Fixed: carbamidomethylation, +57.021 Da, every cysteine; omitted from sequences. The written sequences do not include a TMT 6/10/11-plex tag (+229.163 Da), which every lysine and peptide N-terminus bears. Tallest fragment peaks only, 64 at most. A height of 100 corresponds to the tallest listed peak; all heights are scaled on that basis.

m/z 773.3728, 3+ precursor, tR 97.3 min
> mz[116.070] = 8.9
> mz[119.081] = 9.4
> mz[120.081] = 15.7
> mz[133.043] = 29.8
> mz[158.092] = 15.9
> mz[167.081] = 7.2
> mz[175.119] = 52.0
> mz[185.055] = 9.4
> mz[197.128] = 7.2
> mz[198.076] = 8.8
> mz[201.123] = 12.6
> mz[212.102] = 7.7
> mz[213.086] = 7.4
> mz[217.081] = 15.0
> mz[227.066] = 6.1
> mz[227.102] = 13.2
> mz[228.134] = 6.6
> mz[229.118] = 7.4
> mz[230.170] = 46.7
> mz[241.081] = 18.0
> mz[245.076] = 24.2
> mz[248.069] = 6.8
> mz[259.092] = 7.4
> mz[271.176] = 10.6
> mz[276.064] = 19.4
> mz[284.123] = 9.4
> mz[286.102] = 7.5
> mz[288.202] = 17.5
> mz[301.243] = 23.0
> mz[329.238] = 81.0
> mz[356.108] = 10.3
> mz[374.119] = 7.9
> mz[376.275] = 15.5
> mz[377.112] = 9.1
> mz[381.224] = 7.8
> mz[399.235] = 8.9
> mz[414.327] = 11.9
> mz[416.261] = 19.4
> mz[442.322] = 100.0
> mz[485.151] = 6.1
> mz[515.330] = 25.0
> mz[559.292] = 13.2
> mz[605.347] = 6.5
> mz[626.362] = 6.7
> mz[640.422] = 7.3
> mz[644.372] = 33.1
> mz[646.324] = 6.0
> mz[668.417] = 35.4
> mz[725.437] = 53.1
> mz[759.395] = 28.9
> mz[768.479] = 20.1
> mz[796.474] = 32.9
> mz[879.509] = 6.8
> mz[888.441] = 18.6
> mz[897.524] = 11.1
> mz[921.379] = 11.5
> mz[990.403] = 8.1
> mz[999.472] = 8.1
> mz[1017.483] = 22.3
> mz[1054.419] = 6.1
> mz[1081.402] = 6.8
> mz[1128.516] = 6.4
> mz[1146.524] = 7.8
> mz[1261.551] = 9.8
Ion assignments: y1 +R 175.12, y2 +L 288.20, y3 +Q 416.26, y4 +V 515.33, y5 +E 644.37, y6 +D 759.40, y7 +E 888.44, y8 +E 1017.48, y9 +E 1146.52, y10 +D 1261.55, b1 +V 329.24, b2 +L 442.32, b4 +PE 668.42, b5 +G 725.44, b6 +A 796.47, b7 +T 897.52, y1-17 158.09, y2-17 271.18, y3-17 399.24, y5-18 626.36, y8-18 999.47, y9-18 1128.52, b7-18 879.51, a1 301.24, a2 414.33, a4 640.42, a6 768.48, int. EV-28 201.12, int. DE-28 217.08, int. DE-18 227.07, int. PE 227.10, int. VQ 228.13, int. EV 229.12, int. EE-18 241.08, int. DE 245.08, int. CD-28 248.07, int. EE 259.09, int. CD 276.06, int. PEG 284.12, int. DEE-18 356.11, int. DEE 374.12, int. TCD 377.11, C(cam) immonium 133.04, tag ion 230.17
Sequence: VLPEGATCDEEEDEVQLR (prob. 99%)
Modified residues: only the fixed ones
Chemical formula: C93[13C]4H157N24[15N]O38S
Mass error: +0.8 ppm
Explained intensity: 84%
Cleavages seen: 16 of 17
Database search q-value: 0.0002
Source protein: Histone-lysine N-methyltransferase 2B (KMT2B, Q9UMN6)
Residues: 2533-2550
Protein's organism: Homo sapiens
Observed mass: 2317.097 Da
Order not fixed by the main ion series: P3-E4

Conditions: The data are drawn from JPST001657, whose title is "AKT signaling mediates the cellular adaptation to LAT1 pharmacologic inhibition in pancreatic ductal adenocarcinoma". Sample organism: Homo sapiens. Conditions of this sample: strain: MIA PaCa-2; material: cells. The protease here was trypsin. Acquisition instrument: Q Exactive.